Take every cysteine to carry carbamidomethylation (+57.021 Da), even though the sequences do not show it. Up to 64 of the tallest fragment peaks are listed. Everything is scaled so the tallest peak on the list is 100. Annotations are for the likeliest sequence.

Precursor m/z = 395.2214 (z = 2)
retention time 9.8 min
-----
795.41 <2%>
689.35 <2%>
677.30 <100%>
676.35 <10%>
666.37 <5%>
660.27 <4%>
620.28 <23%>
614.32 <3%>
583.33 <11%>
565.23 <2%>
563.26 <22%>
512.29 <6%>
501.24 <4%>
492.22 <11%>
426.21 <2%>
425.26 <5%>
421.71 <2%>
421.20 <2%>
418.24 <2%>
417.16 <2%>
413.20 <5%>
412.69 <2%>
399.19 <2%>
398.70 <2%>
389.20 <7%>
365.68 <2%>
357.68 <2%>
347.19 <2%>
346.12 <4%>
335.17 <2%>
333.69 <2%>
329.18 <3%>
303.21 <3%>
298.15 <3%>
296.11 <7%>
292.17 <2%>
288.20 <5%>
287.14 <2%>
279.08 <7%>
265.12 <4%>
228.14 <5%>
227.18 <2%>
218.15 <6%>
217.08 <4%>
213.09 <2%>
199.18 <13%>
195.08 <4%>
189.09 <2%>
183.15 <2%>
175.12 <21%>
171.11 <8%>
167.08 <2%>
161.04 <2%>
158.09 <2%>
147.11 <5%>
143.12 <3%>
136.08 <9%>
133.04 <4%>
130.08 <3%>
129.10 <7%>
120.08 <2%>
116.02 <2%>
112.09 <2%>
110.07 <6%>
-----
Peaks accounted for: y1-18 = 129.10 | y1-17 = 130.08 | y1 = 147.11 | a2 = 199.18 | y2 = 218.15 | b2 = 227.18 | y3-18 = 329.18 | y3 = 347.19 | y5 = 563.26 | y6 = 676.35
Matches:
1. ILSEEAK (strong)
PTMs: none
Formula: C34H60N8O13
Precursor error: +0.3 ppm
Share of listed intensity explained: 18%
Backbone bonds with an ion: 5 of 6
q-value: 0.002
Protein's organism: Bos taurus
Stretches of unproven order: S3-E4
Probably mixed in: IGGAGMER (2+, m/z 395.70): b2 = 171.11 | y1 = 175.12 | b3 = 228.14 | y4 = 492.22 | y6 = 620.28 | y7 = 677.30

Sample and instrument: Organism(s): Bos taurus. Experimental condition: strain: Holstein; material: rumen epithelium. The protease used was trypsin. How were the spectra acquired? On Q Exactive HF, using HCD.